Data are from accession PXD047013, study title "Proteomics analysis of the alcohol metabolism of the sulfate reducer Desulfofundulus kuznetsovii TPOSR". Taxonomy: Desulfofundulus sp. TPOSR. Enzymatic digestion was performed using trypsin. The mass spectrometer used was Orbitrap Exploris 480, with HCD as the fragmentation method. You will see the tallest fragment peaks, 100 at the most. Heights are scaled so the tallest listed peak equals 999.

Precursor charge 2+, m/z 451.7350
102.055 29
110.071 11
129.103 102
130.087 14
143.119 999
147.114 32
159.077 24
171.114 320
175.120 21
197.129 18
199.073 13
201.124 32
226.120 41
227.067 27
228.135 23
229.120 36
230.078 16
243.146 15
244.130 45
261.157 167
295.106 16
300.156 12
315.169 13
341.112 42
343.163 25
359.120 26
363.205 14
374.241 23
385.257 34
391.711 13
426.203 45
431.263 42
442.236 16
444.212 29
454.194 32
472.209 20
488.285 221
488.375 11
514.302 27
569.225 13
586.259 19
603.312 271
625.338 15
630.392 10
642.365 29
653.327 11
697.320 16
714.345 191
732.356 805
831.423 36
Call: AVEDGGLNK, very high, 99%
Mods: none; Elemental formula: C37H63N11O15; Calculated monoisotopic mass: 901.4505 Da; Matched intensity: 88%; Backbone bonds with an ion: 8 of 8; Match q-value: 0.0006; Source protein: 4Fe-4S dicluster domain-containing protein (GFC01_12465, A0A6N7ISM0); Position in protein: 81-89; Precursor neutral mass: 901.455 Da; Residues whose order the peaks leave open: none
Peak annotations: 102.06 imm E, 129.10 y1-H2O, 130.09 y1-NH3, 143.12 a2, 147.11 y1, 171.11 b2, 201.12 int(VE-CO), 228.14 int(LN), 229.12 int(VE), 230.08 int(DGG), 243.15 y2-H2O, 244.13 y2-NH3, 261.16 y2, 300.16 b3, 343.16 int(DGGL), 359.12 int(EDGG), 374.24 y3, 431.26 y4, 444.21 a5, 454.19 b5-H2O, 472.21 b5, 488.29 y5, 603.31 y6, 714.35 y7-H2O, 732.36 y7, 831.42 y8